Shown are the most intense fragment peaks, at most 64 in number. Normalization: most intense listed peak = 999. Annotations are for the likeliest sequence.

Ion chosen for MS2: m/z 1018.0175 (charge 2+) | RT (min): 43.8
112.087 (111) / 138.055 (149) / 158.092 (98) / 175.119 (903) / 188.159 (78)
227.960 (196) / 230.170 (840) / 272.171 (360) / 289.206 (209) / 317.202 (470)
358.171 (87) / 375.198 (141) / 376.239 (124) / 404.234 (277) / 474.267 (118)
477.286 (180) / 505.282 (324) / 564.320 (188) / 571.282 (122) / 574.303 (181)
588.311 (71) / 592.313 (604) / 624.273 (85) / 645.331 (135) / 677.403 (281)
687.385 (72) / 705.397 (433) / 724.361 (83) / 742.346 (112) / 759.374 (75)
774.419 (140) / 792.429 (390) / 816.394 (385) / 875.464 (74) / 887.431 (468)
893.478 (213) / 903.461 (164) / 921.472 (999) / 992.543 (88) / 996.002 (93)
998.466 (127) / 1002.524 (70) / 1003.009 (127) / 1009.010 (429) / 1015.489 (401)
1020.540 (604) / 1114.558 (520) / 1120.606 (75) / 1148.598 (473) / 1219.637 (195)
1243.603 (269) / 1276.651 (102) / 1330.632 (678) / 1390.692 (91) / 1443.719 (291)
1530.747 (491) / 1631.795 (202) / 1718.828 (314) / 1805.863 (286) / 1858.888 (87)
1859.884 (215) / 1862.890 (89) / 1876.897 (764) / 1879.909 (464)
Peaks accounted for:
- 175.119: y1+
- 375.198: y3+
- 474.267: y4+
- 588.311: y5+
- 645.331: y6+
- 759.374: y7+
- 816.394: y8+
- 887.431: y9+
- 1015.489: y10+
- 1114.558: y11+
- 1243.603: y12+
- 1330.632: y13+
- 1443.719: y14+
- 1530.747: y15+
- 1631.795: y16+
- 1718.828: y17+
- 317.202: b1+
- 404.234: b2+
- 505.282: b3+
- 592.313: b4+
- 705.397: b5+
- 792.429: b6+
- 921.472: b7+
- 1020.540: b8+
- 1148.598: b9+
- 1219.637: b10+
- 1276.651: b11+
- 1390.692: b12+
- 158.092: y1-NH3+
- 358.171: y3-NH3+
- 571.282: y5-NH3+
- 742.346: y7-NH3+
- 998.466: y10-NH3+
- 574.303: b4-H2O+
- 687.385: b5-H2O+
- 774.419: b6-H2O+
- 903.461: b7-H2O+
- 1002.524: b8-H2O+
- 289.206: a1+
- 376.239: a2+
- 477.286: a3+
- 564.320: a4+
- 677.403: a5+
- 893.478: a7+
- 992.543: a8+
- 1120.606: a9+
- 1009.010: parent-H2O++
- 112.087: imm R-NH3
- 230.170: tag ion
Peptide matches:
  [TMT6plex]-SSTSLSEVQAGNGNVAER | almost certain, 99%
Molecular formula: C79[13C]4H140N25[15N]O33 | Theoretical neutral mass: 2034.0181 Da | Mass error: +1.2 ppm | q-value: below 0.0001 | Stretches of unproven order: A16-E17

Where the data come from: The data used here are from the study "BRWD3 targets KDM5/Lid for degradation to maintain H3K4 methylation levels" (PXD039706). Origin (species): Drosophila melanogaster. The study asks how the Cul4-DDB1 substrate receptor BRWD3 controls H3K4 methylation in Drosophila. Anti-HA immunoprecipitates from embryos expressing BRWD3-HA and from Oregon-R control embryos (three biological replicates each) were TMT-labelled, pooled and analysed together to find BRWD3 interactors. Sample details: material: embryos; time: 18-24 h after egg laying; extract: anti-HA immunoprecipitation; mixed conditions: BRWD3-HA IP and Oregon-R control IP, 3 replicates each. Digestion protease: trypsin. The mass spectrometer used was Orbitrap Fusion, with HCD as the fragmentation method.